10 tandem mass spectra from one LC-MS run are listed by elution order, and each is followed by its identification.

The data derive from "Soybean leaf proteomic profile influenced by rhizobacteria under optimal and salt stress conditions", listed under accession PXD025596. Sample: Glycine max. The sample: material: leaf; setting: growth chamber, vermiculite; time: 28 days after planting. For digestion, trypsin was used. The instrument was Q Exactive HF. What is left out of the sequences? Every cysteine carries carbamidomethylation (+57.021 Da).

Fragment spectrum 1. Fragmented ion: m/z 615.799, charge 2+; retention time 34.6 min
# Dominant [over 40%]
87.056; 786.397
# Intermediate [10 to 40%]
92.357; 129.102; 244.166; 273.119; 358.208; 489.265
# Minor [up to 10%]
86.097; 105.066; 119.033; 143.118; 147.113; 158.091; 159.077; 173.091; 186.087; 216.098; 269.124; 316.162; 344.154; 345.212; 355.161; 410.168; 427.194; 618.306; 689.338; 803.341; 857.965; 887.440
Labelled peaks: y1 +K at 147.113; y2 +P at 244.166; y3 +T at 345.212; y5 +GS at 489.265; y6 +E at 618.306; y7 +A at 689.338; y8 +P at 786.397; y9 +T at 887.440; b2 +AS at 159.077; b3 +N at 273.119; b4 +A at 344.154; y1-H2O at 129.102; b5-H2O at 427.194; a4 at 316.162; internal NA-CO at 158.091; internal AT at 173.091; internal NA at 186.087; internal PAEG at 355.161; immonium N at 87.056
Interpretation: ASNATPAEGSTPK
How sure: 99%
Could also be: none close

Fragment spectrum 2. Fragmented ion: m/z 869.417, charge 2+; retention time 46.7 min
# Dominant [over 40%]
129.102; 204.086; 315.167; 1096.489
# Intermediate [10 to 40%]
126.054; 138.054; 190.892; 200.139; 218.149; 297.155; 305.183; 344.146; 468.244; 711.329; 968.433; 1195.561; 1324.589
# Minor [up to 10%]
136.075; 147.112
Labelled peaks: y1 +K at 147.112; y2 +A at 218.149; y3 +S at 305.183; y4 +Y at 468.244; y7 +GGE at 711.329; y9 +EQ at 968.433; y10 +Q at 1096.489; y11 +V at 1195.561; y12 +E at 1324.589; b2 +AK at 200.139; b3 +D at 315.167; y1-H2O at 129.102; b3-H2O at 297.155; internal DVE at 344.146; immonium Y at 136.075
Interpretation: AKDVEVQEQGGEYSAK
How sure: 99%
Could also be: none close

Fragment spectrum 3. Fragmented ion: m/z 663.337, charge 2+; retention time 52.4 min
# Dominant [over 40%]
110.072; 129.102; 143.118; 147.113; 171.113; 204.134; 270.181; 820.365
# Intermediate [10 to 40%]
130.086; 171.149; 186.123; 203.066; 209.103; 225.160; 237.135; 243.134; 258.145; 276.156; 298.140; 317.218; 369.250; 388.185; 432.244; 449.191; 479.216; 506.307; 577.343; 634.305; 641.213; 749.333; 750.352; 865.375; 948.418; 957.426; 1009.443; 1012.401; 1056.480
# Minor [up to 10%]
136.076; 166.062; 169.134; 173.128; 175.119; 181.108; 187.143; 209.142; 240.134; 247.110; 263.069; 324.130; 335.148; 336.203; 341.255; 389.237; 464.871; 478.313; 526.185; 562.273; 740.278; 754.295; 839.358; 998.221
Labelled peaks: y1 +K at 147.113; y2 +G at 204.134; y3 +L at 317.218; y4 +D at 432.244; y6 +SD at 634.305; y7 +D at 749.333; y8 +A at 820.365; y9 +H at 957.426; y9++ at 479.216; b2 +AV at 171.113; b3 +V at 270.181; b4 +V at 369.250; b5 +H at 506.307; b6 +A at 577.343; y1-H2O at 129.102; y1-NH3 at 130.086; y2-H2O at 186.123; a2 at 143.118; a4 at 341.255; a5 at 478.313; internal HA-CO at 181.108; internal DS at 203.066; internal HA at 209.103; internal VH at 237.135; internal HAD at 324.130; internal VVH at 336.203; immonium H at 110.072
Interpretation: AVVVHADSDDLGK
How sure: 99%
Could also be: none close

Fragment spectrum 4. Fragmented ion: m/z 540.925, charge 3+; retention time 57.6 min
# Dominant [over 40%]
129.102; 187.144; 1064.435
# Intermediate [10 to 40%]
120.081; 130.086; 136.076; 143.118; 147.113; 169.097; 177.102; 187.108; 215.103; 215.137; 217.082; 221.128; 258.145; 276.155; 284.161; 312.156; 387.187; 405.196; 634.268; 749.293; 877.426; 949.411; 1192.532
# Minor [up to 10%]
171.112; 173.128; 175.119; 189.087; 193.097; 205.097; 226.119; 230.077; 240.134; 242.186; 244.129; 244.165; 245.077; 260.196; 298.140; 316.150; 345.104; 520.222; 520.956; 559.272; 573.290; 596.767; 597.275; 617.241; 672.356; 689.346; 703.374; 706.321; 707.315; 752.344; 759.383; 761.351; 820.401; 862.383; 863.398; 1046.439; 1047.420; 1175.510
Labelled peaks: y1 +K at 147.113; y2 +E at 276.155; y3 +E at 405.196; y4 +D at 520.222; y5 +N at 634.268; y6 +D at 749.293; y7 +L at 862.383; y8 +S at 949.411; y9 +D at 1064.435; y10 +K at 1192.532; y10++ at 596.767; y13++ +DTI at 761.351; b2 +VD at 215.103; b3 +T at 316.150; b6 +IKD at 672.356; b7 +S at 759.383; y1-H2O at 129.102; y1-NH3 at 130.086; y2-H2O at 258.145; y3-H2O at 387.187; y5-NH3 at 617.241; y9-NH3 at 1047.420; y10-NH3 at 1175.510; y13-H2O++ at 752.344; b3-H2O at 298.140; a2 at 187.108; internal TI-CO at 187.144; internal DT-CO at 189.087; internal TI at 215.137; internal DT at 217.082; internal DN at 230.077; internal IK at 242.186; internal KD at 244.129; internal DE at 245.077; internal DND at 345.104
Interpretation: VDTIKDSLDNDEEK
How sure: 99%
Could also be: none close

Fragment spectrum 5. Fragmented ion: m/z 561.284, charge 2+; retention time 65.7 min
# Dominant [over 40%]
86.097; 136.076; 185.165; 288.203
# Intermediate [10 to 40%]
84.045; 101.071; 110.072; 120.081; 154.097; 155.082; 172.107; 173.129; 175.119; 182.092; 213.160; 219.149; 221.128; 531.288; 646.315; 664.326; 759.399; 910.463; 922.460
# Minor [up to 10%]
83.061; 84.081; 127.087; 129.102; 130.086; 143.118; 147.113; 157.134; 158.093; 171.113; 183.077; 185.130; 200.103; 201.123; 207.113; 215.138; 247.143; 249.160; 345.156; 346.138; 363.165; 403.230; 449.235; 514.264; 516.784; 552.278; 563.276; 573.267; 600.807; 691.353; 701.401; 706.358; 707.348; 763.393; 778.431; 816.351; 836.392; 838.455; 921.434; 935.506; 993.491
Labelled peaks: y1 +R at 175.119; y2 +L at 288.203; y3 +D at 403.230; y4 +Q at 531.288; y5 +D at 646.315; y6 +L at 759.399; y7 +Y at 922.460; y8 +A at 993.491; b2 +QA at 200.103; b3 +Y at 363.165; y1-NH3 at 158.093; y4-NH3 at 514.264; b2-H2O at 182.092; b2-NH3 at 183.077; b3-H2O at 345.156; b3-NH3 at 346.138; b5-H2O at 573.267; b7-H2O at 816.351; a1 at 101.071; a2 at 172.107; precursor-H2O++ at 552.278; immonium Q-NH3 at 84.045; immonium L/I at 86.097; immonium Y at 136.076
Interpretation: QAYLDQDLR
How sure: 99%
Could also be: none close
Another precursor seems to contribute: LVFVTNNSTK [z=2] - y1 at 147.113; b2 at 213.160; y4 at 449.235; y5 at 563.276; y6 at 664.326; y7 at 763.393; y8 at 910.463

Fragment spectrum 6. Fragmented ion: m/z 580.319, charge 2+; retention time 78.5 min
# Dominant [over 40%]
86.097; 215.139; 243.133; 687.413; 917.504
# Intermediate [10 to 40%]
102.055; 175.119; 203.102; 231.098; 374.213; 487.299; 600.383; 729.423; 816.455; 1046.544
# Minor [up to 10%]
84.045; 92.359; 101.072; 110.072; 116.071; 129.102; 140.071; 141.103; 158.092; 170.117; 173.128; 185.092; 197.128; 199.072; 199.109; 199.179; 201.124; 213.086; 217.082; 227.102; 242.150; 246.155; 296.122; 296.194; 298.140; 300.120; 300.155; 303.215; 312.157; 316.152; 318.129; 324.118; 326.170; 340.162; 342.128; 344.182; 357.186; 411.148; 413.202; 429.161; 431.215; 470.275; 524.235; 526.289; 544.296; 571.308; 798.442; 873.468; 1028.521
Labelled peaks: y1 +R at 175.119; y2 +A at 246.155; y3 +Q at 374.213; y4 +L at 487.299; y5 +L at 600.383; y6 +S at 687.413; y7 +E at 816.455; y8 +T at 917.504; y9 +E at 1046.544; b2 +LE at 243.133; b3 +T at 344.182; y1-NH3 at 158.092; y3-NH3 at 357.186; y4-NH3 at 470.275; y7-H2O at 798.442; b3-H2O at 326.170; a2 at 215.139; precursor-H2O++ at 571.308; internal SL-CO at 173.128; internal ES-H2O at 199.072; internal SL at 201.124; internal ET-CO at 203.102; internal ET-H2O at 213.086; internal ES at 217.082; internal ET at 231.098; internal LQ at 242.150; internal TES-H2O at 300.120; internal TES at 318.129; internal TESL at 431.215; immonium E-H2O at 84.045; immonium L/I at 86.097; immonium Q at 101.072; immonium E at 102.055
Interpretation: LETESLLQAR
How sure: 99%
Could also be: none close

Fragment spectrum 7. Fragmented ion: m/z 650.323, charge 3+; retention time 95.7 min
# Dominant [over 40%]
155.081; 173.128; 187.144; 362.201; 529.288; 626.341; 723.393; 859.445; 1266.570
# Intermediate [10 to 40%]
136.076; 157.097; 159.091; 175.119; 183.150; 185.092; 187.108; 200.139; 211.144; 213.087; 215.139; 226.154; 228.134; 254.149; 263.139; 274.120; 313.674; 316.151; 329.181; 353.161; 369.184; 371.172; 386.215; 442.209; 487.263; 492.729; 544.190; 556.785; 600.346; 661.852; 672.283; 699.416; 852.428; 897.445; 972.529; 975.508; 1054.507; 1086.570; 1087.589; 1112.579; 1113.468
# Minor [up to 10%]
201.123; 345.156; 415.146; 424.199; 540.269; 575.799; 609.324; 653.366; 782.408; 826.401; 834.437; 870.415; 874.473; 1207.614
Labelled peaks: y1 +R at 175.119; y4 +PWA at 529.288; y5 +P at 626.341; y5++ at 313.674; y6 +P at 723.393; y6++ at 362.201; y7 +E at 852.428; y11 at 1266.570; y14++ +WAK at 826.401; b2 +IP at 211.144; a2 at 183.150; internal SWA at 345.156; internal PSW-H2O at 353.161; internal PSW at 371.172; internal PDSD at 415.146; internal PSWA at 442.209; internal PDSDE at 544.190; immonium W at 159.091
Interpretation: IPSWAKPDSDEPPPWAR
How sure: 99%
Could also be: none close
Another precursor seems to contribute: TLNLCVLTPNR [z=2] - b2 at 215.139; b3 at 329.181; y3 at 386.215; y4 at 487.263; y5 at 600.346; y6 at 699.416; y7 at 859.445; y8 at 972.529; y9 at 1086.570

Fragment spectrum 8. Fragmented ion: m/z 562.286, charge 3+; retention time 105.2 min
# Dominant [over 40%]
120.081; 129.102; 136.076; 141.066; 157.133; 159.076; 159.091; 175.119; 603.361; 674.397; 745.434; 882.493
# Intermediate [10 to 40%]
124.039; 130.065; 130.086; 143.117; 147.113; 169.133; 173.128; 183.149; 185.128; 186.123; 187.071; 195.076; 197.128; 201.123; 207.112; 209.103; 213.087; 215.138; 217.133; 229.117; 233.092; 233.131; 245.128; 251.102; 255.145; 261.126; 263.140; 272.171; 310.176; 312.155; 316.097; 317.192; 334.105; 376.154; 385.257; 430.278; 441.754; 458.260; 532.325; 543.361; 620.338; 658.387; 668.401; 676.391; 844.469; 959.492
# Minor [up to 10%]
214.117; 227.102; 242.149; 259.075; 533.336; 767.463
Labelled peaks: y1 +R at 175.119; y2 +P at 272.171; y3 +L at 385.257; y4 +F at 532.325; y5 +A at 603.361; y6 +A at 674.397; y7 +A at 745.434; y8 +H at 882.493; y8++ at 441.754; b2 +GE at 187.071; b3 +M(ox) at 334.105; y2-NH3 at 255.145; b3-H2O at 316.097; a2 at 159.076; internal AAA at 214.117; internal M(ox)LD at 376.154; immonium F at 120.081
Interpretation: GEM(ox)LDLQHAAAFLPR
How sure: 99%
Could also be: none close
Another precursor seems to contribute: YDWDLLAAR [z=2] - y3 at 317.192; y4 at 430.278; y5 at 543.361; y6 at 658.387; y7 at 844.469; y8 at 959.492

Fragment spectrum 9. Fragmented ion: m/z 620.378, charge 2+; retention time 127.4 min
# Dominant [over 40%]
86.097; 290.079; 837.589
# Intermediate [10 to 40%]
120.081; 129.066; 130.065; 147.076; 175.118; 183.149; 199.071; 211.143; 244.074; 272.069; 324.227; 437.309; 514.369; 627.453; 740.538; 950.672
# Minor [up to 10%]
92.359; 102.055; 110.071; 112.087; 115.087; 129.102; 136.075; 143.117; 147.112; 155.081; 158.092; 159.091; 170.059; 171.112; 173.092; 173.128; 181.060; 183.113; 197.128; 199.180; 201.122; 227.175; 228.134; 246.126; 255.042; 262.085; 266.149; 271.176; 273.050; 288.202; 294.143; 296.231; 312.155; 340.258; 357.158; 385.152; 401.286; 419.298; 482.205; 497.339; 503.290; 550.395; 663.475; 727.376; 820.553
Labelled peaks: y1 +R at 175.118; y2 +L at 288.202; y3 +I at 401.286; y4 +L at 514.369; y5 +I at 627.453; y6 +L at 740.538; y7 +P at 837.589; y7++ at 419.298; y8 +L at 950.672; b2 +EC at 290.079; y1-NH3 at 158.092; y2-NH3 at 271.176; y4-NH3 at 497.339; b2-H2O at 272.069; b3-H2O at 385.152; b4-H2O at 482.205; a1 at 102.055; a2 at 262.085; internal LP-CO at 183.149; internal LI-CO at 199.180; internal LP at 211.143; internal LI at 227.175; internal LPL at 324.227; internal LIL at 340.258; internal LPLI at 437.309; internal PLILI at 550.395; internal PLILIL at 663.475; immonium L/I at 86.097; immonium R-NH3 at 112.087
Interpretation: ECLPLILILR
How sure: 99%
Could also be: none close

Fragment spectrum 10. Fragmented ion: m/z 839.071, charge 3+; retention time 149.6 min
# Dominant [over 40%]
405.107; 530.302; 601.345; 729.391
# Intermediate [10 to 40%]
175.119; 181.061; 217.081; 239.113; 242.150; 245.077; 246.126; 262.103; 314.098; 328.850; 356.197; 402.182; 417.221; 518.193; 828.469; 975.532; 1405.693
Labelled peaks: y1 +R at 175.119; y3 +NQ at 417.221; y4 +L at 530.302; y5 +A at 601.345; y6 +Q at 729.391; y7 +V at 828.469; y8 +F at 975.532; y11 +WDE at 1405.693; b2 +DE at 245.077; b3 +C at 405.107; b4 +I at 518.193; a2 at 217.081; internal HT at 239.113; internal IQ at 242.150; internal CIQ at 402.182
Interpretation: DECIQIIHTWDEFVQALNQR
How sure: 99%
Could also be: none close